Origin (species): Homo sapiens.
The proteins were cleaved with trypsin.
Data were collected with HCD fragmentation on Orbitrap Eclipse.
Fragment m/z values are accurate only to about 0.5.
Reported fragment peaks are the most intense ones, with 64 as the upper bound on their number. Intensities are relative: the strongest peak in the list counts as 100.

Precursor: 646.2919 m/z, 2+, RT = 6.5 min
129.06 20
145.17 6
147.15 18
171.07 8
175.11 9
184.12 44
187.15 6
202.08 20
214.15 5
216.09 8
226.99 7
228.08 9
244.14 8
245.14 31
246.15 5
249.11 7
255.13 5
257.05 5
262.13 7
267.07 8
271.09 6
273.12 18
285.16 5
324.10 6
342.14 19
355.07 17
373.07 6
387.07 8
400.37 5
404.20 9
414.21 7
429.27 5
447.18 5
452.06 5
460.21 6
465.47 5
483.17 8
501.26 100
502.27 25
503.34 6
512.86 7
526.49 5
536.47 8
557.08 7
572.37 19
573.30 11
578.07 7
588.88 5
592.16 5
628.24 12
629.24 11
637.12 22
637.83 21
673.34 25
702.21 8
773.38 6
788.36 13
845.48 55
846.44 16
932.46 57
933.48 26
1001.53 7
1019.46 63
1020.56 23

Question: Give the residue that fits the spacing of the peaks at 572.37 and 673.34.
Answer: Here the gap is 100.97, a match for threonine (T) with its residue mass of 101.05.

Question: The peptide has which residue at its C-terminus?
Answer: Lysine (K).

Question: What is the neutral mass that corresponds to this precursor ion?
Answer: It comes to 1290.569 Da, via (m/z − 1.00728) × 2.

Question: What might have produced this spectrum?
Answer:
#1 GSGASSGDTAPAADK, 99%

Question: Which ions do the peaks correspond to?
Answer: 129.06 is y1-18 | 145.17 is b2 | 147.15 is y1 | 184.12 is b3-18 | 202.08 is b3 | 244.14 is y2-18 | 245.14 is a4 or y2-17 | 255.13 is b4-18 | 262.13 is y2 | 273.12 is b4 | 342.14 is b5-18 | 404.20 is y4 | 429.27 is b6-18 | 447.18 is b6 | 483.17 is y5-18 | 501.26 is y5 | 502.27 is y5 M+1 | 572.37 is y6 | 637.12 is precursor-18^2 | 673.34 is y7 | 702.21 is b9-18 | 773.38 is b10-18 | 788.36 is y8 | 845.48 is y9 | 846.44 is y9 M+1 | 932.46 is y10 | 933.48 is y10 M+1 | 1001.53 is y11-18 | 1019.46 is y11 | 1020.56 is y11 M+1

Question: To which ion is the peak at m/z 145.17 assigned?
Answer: The peak at m/z 145.17 belongs to b2, i.e. the first 2 residues (GS), charge 1+.

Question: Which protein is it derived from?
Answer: Alpha-1,2-mannosyltransferase ALG9 (ALG9, Q9H6U8), residues 12 to 26.

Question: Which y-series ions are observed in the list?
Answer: y1, y2, y4, y5, y6, y7, y8, y9, y10 and y11.

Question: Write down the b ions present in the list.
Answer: b2, b3, b4 and b6.